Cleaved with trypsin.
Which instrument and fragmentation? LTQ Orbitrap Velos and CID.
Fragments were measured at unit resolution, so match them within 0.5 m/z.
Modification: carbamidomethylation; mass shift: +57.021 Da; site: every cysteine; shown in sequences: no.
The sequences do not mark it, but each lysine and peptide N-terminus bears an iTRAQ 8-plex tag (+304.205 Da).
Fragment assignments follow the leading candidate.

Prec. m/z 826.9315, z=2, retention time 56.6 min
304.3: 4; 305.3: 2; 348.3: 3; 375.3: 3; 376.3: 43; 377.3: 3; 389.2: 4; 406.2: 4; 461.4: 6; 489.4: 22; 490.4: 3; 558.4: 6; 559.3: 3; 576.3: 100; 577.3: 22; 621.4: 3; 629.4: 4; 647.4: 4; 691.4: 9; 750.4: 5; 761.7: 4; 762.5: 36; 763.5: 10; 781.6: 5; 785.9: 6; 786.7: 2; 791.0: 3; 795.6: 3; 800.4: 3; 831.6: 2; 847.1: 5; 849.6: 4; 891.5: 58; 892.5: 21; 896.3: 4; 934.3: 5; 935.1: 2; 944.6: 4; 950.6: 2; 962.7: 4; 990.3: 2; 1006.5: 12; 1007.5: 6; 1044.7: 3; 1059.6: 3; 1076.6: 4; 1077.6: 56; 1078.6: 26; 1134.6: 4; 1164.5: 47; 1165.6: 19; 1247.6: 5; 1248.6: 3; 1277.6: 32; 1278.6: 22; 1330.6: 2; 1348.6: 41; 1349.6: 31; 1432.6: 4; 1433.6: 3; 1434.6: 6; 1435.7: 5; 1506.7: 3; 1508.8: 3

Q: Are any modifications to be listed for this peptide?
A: Modifications to report: none.

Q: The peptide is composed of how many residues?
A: 13 residues.

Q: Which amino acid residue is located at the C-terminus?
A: Arginine, i.e. R.

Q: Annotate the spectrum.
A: 576.3 -> y5, 891.5 -> y8, 1077.6 -> y10 or b8, 1164.5 -> y11, 376.3 -> b1, 762.5 -> b5, 1277.6 -> y12, 577.3 -> y5 isotope, 489.4 -> b2, 1278.6 -> y12 isotope, 892.5 -> y8 isotope, 1165.6 -> y11 isotope, 1006.5 -> y9, 763.5 -> b5 isotope, 691.4 -> y6, 461.4 -> a2, 1007.5 -> y9 isotope, 1247.6 -> b10, 849.6 -> b6, 962.7 -> b7, 647.4 -> b4, 944.6 -> b7-H2O, 389.2 -> y3-NH3, 406.2 -> y3, 1134.6 -> b9, 629.4 -> b4-H2O, 377.3 -> b1 isotope, 348.3 -> a1, 490.4 -> b2 isotope, 1248.6 -> b10 isotope, 831.6 -> b6-H2O

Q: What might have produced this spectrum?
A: AISADSIDGICAR
Reliability: almost certain

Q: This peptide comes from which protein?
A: DCN1-like protein 3 (Dcun1d3, Q4V8B2, Rattus norvegicus), residues 153 to 165.